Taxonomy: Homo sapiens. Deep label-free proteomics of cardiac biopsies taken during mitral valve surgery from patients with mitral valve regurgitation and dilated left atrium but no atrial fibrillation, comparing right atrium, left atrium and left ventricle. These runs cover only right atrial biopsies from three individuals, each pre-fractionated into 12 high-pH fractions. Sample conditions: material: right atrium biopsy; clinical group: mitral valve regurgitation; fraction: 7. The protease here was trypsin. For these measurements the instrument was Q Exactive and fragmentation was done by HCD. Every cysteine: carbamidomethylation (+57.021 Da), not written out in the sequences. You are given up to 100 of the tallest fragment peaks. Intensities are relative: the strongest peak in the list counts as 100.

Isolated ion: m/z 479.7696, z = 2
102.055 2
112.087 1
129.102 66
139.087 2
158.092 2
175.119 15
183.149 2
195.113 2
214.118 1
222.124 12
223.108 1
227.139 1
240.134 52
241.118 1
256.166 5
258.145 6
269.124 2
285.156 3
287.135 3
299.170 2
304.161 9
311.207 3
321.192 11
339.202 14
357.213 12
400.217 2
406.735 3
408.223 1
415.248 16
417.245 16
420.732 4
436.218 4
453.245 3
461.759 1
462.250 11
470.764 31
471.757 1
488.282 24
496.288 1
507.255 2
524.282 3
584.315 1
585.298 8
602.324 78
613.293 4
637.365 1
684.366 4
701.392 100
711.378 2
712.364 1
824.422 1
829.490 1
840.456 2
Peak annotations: {"175.119": "y1 +R", "304.161": "y2 +E", "417.245": "y3 +I", "488.282": "y4 +A", "602.324": "y5 +N", "701.392": "y6 +V", "829.490": "y7 +K", "415.248": "y7^2+", "258.145": "b2 +EK", "357.213": "b3 +V", "158.092": "y1-NH3", "287.135": "y2-NH3", "400.217": "y3-NH3", "584.315": "y5-H2O", "585.298": "y5-NH3", "684.366": "y6-NH3", "406.735": "y7-NH3^2+", "240.134": "b2-H2O", "241.118": "b2-NH3", "339.202": "b3-H2O", "453.245": "b4-H2O", "524.282": "b5-H2O", "637.365": "b6-H2O", "102.055": "a1", "470.764": "precursor-H2O^2+", "214.118": "internal VN", "285.156": "internal VNA", "299.170": "internal NAI", "112.087": "imm. R-NH3"}
Matches:
1. EKVNAIER: high
Precursor error: +0.3 ppm
Intensity explained: 74%
Cleavages seen: 7 of 7
Organism: Homo sapiens
Measured neutral mass: 957.525 Da
Order taken from the database: none